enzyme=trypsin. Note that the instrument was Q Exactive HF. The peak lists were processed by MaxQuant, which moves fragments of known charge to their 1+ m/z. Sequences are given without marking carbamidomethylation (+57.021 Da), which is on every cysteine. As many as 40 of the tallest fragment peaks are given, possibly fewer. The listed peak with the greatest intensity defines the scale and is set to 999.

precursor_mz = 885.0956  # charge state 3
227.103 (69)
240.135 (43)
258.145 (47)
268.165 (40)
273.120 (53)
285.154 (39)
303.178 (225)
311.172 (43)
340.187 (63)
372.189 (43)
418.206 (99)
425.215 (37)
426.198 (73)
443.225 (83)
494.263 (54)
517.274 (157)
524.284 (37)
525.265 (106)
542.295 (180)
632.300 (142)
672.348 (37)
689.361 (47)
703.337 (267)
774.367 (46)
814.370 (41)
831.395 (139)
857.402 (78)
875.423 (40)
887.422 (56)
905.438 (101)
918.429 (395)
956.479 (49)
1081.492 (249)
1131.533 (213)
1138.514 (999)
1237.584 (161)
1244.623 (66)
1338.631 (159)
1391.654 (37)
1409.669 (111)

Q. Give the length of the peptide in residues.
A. Peptide length = 26 residues.

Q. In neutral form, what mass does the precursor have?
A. The expression (m/z − 1.00728) × 3 evaluates to 2652.265 Da.

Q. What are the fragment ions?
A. 227.103 -> internal PE, 240.135 -> b3-H2O, 258.145 -> b3, 273.120 -> internal SAN, 285.154 -> internal ANV, 303.178 -> y3, 311.172 -> b4-H2O, 340.187 -> internal PEI, 372.189 -> internal VSAN, 418.206 -> y4, 425.215 -> b5-H2O, 426.198 -> b5-NH3, 443.225 -> b5, 517.274 -> y5, 524.284 -> b6-H2O, 525.265 -> b6-NH3, 542.295 -> b6, 632.300 -> y6, 689.361 -> b7, 703.337 -> y7, 814.370 -> y8-NH3, 831.395 -> y8, 887.422 -> b9-H2O, 905.438 -> b9, 918.429 -> y9, 1081.492 -> y10, 1131.533 -> b11, 1138.514 -> y11, 1237.584 -> y12, 1244.623 -> b12, 1338.631 -> y13, 1391.654 -> y14-H2O, 1409.669 -> y14

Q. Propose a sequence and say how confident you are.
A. AVSANVFTDPEIATVGYSQADVDAGR (prob. 0.99)